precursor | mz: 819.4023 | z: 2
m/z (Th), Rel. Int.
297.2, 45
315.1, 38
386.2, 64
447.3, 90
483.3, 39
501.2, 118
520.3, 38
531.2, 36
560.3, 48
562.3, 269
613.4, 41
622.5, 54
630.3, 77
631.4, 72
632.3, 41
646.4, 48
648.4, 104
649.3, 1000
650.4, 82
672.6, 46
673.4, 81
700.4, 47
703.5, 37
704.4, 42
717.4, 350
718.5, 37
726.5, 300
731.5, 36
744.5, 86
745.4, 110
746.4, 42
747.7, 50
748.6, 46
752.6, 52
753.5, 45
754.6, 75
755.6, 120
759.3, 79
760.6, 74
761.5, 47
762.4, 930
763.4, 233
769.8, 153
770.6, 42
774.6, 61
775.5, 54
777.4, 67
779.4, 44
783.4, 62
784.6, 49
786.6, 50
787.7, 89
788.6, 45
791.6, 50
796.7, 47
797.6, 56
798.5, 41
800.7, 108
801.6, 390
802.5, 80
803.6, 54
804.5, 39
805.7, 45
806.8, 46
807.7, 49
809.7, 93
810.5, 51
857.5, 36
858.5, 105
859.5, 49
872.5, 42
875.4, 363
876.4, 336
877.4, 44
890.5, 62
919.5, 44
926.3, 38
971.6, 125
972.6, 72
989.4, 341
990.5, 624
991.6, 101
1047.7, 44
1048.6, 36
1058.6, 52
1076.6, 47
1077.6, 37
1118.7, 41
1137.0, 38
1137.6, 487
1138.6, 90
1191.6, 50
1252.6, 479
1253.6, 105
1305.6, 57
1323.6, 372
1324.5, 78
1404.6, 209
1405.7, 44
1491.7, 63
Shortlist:
  VSQADFDILSDNVSK: very high
Elemental formula: C70H112N18O27
Calculated mass: 1636.7944 Da
Precursor mass error: -2.7 ppm
Explained intensity: 65%
Bond coverage: 13 of 14
Order not shown by the fragments: N12-V13
Matched peaks:
* 649.3 = y6
* 762.4 = y7
* 990.5 = y9
* 1137.6 = y10
* 1252.6 = y11
* 1323.6 = y12
* 875.4 = y8
* 717.4 = y13-H2O^2
* 989.4 = b9
* 726.5 = y13^2
* 562.3 = y5
* 1404.6 = b13
* 769.8 = y14^2
* 971.6 = b9-H2O
* 501.2 = b5
* 745.4 = y7-NH3 or b7-H2O
* 1253.6 = y11 M+1
* 858.5 = y8-NH3 or b8-H2O
* 648.4 = b6
* 991.6 = y9 M+1
* 1138.6 = y10 M+1
* 447.3 = y4
* 744.5 = y7-H2O
* 650.4 = y6 M+1
* 1324.5 = y12 M+1
* 630.3 = b6-H2O
* 972.6 = b9-H2O M+1
* 386.2 = b4
* 1491.7 = b14
* 1058.6 = b10-H2O
* 1191.6 = b11
* 1076.6 = b10
* 297.2 = b3-H2O
* 1405.7 = b13 M+1
* 483.3 = b5-H2O
* 315.1 = b3
* 1077.6 = b10 M+1
* 857.5 = y8-H2O

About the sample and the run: The peptides come from proteins digested with trypsin. Data were collected with CID fragmentation on LTQ Orbitrap Velos. Fragment m/z values are accurate only to about 0.5.